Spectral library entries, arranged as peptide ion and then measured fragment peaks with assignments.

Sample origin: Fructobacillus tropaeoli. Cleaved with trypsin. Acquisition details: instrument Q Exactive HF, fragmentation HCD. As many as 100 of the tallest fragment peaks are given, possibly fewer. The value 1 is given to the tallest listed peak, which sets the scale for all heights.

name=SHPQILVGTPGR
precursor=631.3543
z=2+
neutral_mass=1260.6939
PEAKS
56.050 = 0.01
70.066 = 0.23 "imm. P"
72.081 = 0.16 "imm. V"
74.061 = 0.02 "imm. T"
84.045 = 0.03 "imm. Q-NH3"
84.081 = 0.07
86.097 = 0.20 "imm. L/I"
88.040 = 0.01
101.071 = 0.05 "imm. Q"
102.055 = 0.02
110.072 = 0.06 "imm. H"
115.087 = 0.03
120.081 = 0.05
129.102 = 0.08
130.086 = 0.03
136.076 = 0.07
143.118 = 0.08
147.113 = 0.05
150.066 = 0.01
152.082 = 0.03
159.113 = 0.01
166.061 = 0.07
167.093 = 0.05
171.112 = 0.04
172.107 = 0.01
175.119 = 0.04 "y_1"
179.093 = 0.04
180.076 = 0.02
185.128 = 0.01
185.165 = 0.05 "internal LV-CO"
187.144 = 0.03
195.088 = 0.08
197.103 = 0.18 "a_2"
197.125 = 0.01
198.124 = 0.05 "internal PQ-CO"
201.124 = 0.01
207.089 = 0.05 "b_2-H2O"
207.110 = 0.01
208.071 = 0.21
213.159 = 0.02 "internal LV"
215.139 = 0.01
225.098 = 1.00 "b_2"
226.119 = 0.29 "internal PQ"
235.118 = 0.01 "internal HP"
242.150 = 0.02 "internal QI"
258.145 = 0.02 "internal VGT"
259.074 = 0.01
263.113 = 0.01
269.161 = 0.01
275.171 = 0.01
283.143 = 0.03
303.735 = 0.05
311.208 = 0.02
312.166 = 0.03 "y_3-NH3"
322.148 = 0.02 "b_3"
329.194 = 0.05 "y_3"
339.203 = 0.15 "internal PQI"
358.210 = 0.02
385.132 = 0.01
401.212 = 0.01
424.287 = 0.01
430.239 = 0.02 "y_4"
450.208 = 0.03 "b_4"
452.287 = 0.07 "internal PQIL"
469.253 = 0.02 "y_5-H2O"
487.260 = 0.13 "y_5"
519.308 = 0.03 "y_10 2+"
520.252 = 0.01
551.354 = 0.02 "internal PQILV"
563.295 = 0.02 "b_5"
586.329 = 0.11 "y_6"
587.340 = 0.01
699.412 = 0.10 "y_7"
709.417 = 0.01
714.888 = 0.01
812.490 = 0.04 "y_8"
1037.614 = 0.02 "y_10"
Assignment confidence: 99%

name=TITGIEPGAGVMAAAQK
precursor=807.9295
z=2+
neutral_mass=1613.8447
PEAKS
56.050 = 0.02
69.071 = 0.03
70.066 = 0.04 "imm. P"
72.081 = 0.04 "imm. V"
74.061 = 0.13 "a_1"
84.045 = 0.05 "imm. E-H2O"
84.081 = 0.05 "imm. K-NH3"
86.097 = 1.00 "imm. L/I"
89.072 = 0.02
101.071 = 0.11 "imm. Q"
102.055 = 0.02 "imm. E"
120.081 = 0.03
129.102 = 0.07 "y_1-H2O"
130.086 = 0.05 "y_1-NH3"
136.076 = 0.04
143.117 = 0.06 "internal GI-CO"
147.113 = 0.10 "y_1"
155.081 = 0.04 "internal PG"
157.133 = 0.04
159.076 = 0.07 "internal TG"
171.113 = 0.06 "internal GI"
172.108 = 0.02 "internal AQ-CO"
183.077 = 0.02
185.128 = 0.03
187.144 = 0.57 "a_2"
187.163 = 0.02
189.086 = 0.02
197.128 = 0.03 "b_2-H2O"
200.103 = 0.06 "internal AQ"
213.087 = 0.03
215.139 = 0.41 "b_2"
217.081 = 0.07
226.118 = 0.03 "internal PGA"
227.139 = 0.04
243.134 = 0.05 "internal IE"
244.093 = 0.02
244.165 = 0.09
254.150 = 0.06 "internal ITG-H2O"
256.128 = 0.02
258.145 = 0.02 "y_2-NH3"
260.195 = 0.03
268.165 = 0.02
272.160 = 0.20 "internal ITG"
275.170 = 0.03 "y_2"
282.146 = 0.02 "internal GIE-H2O"
283.140 = 0.02 "internal PGAG"
283.201 = 0.04
288.119 = 0.04
298.176 = 0.03 "b_3-H2O"
300.157 = 0.03 "internal GIE"
303.724 = 0.06
309.155 = 0.02
310.176 = 0.02
315.128 = 0.03
316.186 = 0.08 "b_3"
327.204 = 0.02
329.181 = 0.03 "y_3-NH3"
330.166 = 0.04
337.188 = 0.02
338.170 = 0.03
340.223 = 0.03
346.208 = 0.06 "y_3"
354.214 = 0.03
355.197 = 0.33 "b_4-H2O"
356.195 = 0.03
357.249 = 0.03
371.228 = 0.02
373.208 = 0.26 "b_4"
382.208 = 0.05 "internal PGAGV"
383.194 = 0.05
394.172 = 0.04
401.203 = 0.17 "internal TGIE"
413.201 = 0.02
417.244 = 0.08 "y_4"
431.215 = 0.02
440.287 = 0.03
458.296 = 0.09 "a_5"
459.292 = 0.04
465.242 = 0.02
466.228 = 0.04
468.282 = 0.09 "b_5-H2O"
469.276 = 0.02
484.241 = 0.09
486.288 = 0.04 "b_5"
488.284 = 0.09 "y_5"
493.240 = 0.05
500.766 = 0.03 "y_11 2+"
501.259 = 0.03
502.247 = 0.04
513.246 = 0.03 "internal PGAGVM"
574.321 = 0.02
579.316 = 0.02
584.290 = 0.03
597.321 = 0.04 "b_6-H2O"
619.320 = 0.08 "y_6"
655.322 = 0.05
675.367 = 0.03
713.562 = 0.02
775.406 = 0.03 "y_8"
1000.516 = 0.04 "y_11"
Assignment confidence: 99%

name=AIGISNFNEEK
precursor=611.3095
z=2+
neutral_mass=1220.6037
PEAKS
69.071 = 0.02
70.066 = 0.03
70.474 = 0.02
72.081 = 0.06
74.061 = 0.02
75.056 = 0.02
84.082 = 0.02 "imm. K-NH3"
84.109 = 0.02
86.097 = 0.96 "imm. L/I"
107.362 = 0.02
125.042 = 0.02
126.307 = 0.01
129.103 = 0.04 "y_1-H2O"
130.086 = 0.02 "y_1-NH3"
143.118 = 0.26 "internal IG-CO"
147.113 = 0.04 "y_1"
157.119 = 0.03
157.134 = 1.00 "a_2"
171.113 = 0.06 "internal IG"
173.128 = 0.02
185.129 = 0.28 "b_2"
202.082 = 0.03 "internal SN"
212.946 = 0.06
212.972 = 0.17
240.134 = 0.02
242.150 = 0.24 "b_3"
258.144 = 0.05 "y_2-H2O"
265.340 = 0.02
276.155 = 0.03 "y_2"
303.720 = 0.04
303.759 = 0.04
327.237 = 0.08
349.153 = 0.02 "internal SNF"
387.189 = 0.02 "y_3-H2O"
519.243 = 0.07 "y_4"
592.230 = 0.02
666.311 = 0.02 "y_5"
773.720 = 0.02
867.383 = 0.03 "y_7"
1070.863 = 0.02
Assignment confidence: 99%